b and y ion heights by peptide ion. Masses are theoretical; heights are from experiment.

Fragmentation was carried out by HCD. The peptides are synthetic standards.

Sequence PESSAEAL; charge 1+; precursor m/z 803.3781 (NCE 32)
132.102 50 y1
203.139 70 y2
227.103 999 b2
314.135 939 b3
332.182 30 y3
401.167 370 b4
472.204 380 b5
577.283 50 y6
601.246 619 b6
672.284 420 b7

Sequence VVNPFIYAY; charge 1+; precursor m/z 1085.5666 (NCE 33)
182.081 40 y1
199.144 270 b2
253.118 60 y2
313.187 999 b3
410.240 400 b4
416.182 80 y3
557.308 599 b5
670.392 330 b6
773.387 220 y6
833.456 100 b7
904.493 30 b8

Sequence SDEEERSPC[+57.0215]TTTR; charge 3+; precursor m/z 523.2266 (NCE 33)
175.119 50 y1
203.066 420 b2
276.167 30 y2
332.109 60 b3
368.176 80 y6++
377.214 80 y3
411.692 10 y7++
461.151 10 b4
478.262 180 y4
489.743 180 y8++
554.264 539 y9++
618.786 669 y10++
638.293 80 y5
683.307 999 y11++
735.345 80 y6
740.820 260 y12++
746.295 20 b6
822.377 40 y7
833.327 30 b7